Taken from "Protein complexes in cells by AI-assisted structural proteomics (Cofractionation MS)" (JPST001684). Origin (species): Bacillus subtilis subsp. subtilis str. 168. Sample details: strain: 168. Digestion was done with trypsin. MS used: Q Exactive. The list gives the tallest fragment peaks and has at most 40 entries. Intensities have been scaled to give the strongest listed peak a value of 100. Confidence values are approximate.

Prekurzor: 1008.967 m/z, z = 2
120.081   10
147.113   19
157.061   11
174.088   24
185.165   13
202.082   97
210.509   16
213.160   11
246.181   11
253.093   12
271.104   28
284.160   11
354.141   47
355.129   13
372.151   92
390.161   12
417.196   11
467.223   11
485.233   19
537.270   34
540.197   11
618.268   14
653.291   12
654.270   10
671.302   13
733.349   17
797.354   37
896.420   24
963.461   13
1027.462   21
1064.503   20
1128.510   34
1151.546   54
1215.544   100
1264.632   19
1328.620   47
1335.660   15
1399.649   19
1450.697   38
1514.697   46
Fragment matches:
* 147.113 = y1 +K
* 246.181 = y2 +V
* 537.270 = y5 +GSM(ox)
* 797.354 = y7 +ME
* 896.420 = y8 +V
* 1027.462 = y9 +M
* 1128.510 = y10 +T
* 1215.544 = y11 +S
* 1328.620 = y12 +L
* 1514.697 = y14 +DA
* 202.082 = b2 +NS
* 390.161 = b4 +ST
* 618.268 = b6 +ID
* 963.461 = y9-CH4SO
* 1151.546 = y11-CH4SO
* 1264.632 = y12-CH4SO
* 1335.660 = y13-CH4SO
* 1450.697 = y14-CH4SO
* 271.104 = b3-H2O
* 372.151 = b4-H2O
* 485.233 = b5-H2O
* 671.302 = b7-H2O
* 174.088 = a2
* 417.196 = internal-STID
Leading candidate: NSSTIDALSTMVMEGSM(ox)VK
ID confidence: strong, 95%
Formula: C81H141N21O32S3; Theoretical neutral mass: 2015.9214 Da; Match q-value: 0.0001; Source protein: Glyceraldehyde-3-phosphate dehydrogenase 1 (gapA, P09124); Position in protein: 290-308; Taxon: Bacillus subtilis; Precursor neutral mass: 2015.919 Da